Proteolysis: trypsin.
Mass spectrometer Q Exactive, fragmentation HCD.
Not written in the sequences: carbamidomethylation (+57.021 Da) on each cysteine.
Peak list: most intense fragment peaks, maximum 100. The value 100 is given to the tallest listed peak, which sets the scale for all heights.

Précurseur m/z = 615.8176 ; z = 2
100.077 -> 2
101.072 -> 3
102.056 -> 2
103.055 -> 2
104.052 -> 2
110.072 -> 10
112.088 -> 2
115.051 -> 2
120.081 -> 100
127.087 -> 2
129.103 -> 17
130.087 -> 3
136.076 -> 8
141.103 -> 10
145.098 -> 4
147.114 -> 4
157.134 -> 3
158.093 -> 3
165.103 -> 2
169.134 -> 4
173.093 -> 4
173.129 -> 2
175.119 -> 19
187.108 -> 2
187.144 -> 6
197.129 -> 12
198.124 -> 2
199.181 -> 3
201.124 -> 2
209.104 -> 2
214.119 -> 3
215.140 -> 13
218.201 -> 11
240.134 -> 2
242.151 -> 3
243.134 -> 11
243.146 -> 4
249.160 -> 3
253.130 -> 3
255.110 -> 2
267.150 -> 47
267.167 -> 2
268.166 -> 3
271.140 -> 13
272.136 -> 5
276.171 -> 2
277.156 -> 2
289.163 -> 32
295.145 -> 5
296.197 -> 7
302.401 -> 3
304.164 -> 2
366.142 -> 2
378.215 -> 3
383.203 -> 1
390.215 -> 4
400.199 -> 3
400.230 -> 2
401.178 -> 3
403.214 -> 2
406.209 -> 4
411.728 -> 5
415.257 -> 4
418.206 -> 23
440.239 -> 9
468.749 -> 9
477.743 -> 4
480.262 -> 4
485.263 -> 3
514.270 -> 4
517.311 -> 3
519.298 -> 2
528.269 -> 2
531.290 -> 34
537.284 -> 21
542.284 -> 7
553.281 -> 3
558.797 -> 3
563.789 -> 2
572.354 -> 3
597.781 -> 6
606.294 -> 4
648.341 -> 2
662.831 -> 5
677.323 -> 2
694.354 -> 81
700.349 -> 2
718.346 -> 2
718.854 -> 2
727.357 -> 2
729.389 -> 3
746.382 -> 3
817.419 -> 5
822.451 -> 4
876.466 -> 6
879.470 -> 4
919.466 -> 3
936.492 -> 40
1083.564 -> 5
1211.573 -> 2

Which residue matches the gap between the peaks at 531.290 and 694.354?
The two peaks differ by 163.064; this matches tyrosine (Y), residue mass 163.063.

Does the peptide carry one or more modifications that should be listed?
Yes, record a diglycine remnant of ubiquitin on K3.

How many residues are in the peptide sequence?
8 amino acid residues.

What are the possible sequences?
FFK[+114.0429]YIENR, 0.99

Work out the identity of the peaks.
imm E = 102.056 | imm R-NH3 = 112.088 | imm F = 120.081 | imm Y = 136.076 | y1-NH3 = 158.093 | y1 = 175.119 | int. IE-CO = 215.140 | int. IE = 243.134 | int. YI-CO = 249.160 | a2 = 267.150 | y2-NH3 = 272.136 | int. YI = 277.156 | y2 = 289.163 | b2 = 295.145 | int. K[+114.0429]Y-CO = 378.215 | int. FK[+114.0429] = 390.215 | y3-H2O = 400.199 | y3-NH3 = 401.178 | int. K[+114.0429]Y = 406.209 | y3 = 418.206 | y6 2+ = 468.749 | int. K[+114.0429]YI = 519.298 | y4 = 531.290 | b3 = 537.284 | y7 2+ = 542.284 | int. FK[+114.0429]Y = 553.281 | int. K[+114.0429]YIE = 648.341 | y5-NH3 = 677.323 | y5 = 694.354 | b4 = 700.349 | y6-NH3 = 919.466 | y6 = 936.492 | y7 = 1083.564

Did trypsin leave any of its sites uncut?
Count: 0.

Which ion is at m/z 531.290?
m/z 531.290 corresponds to y4, i.e. the last 4 residues (IENR), charge 1+.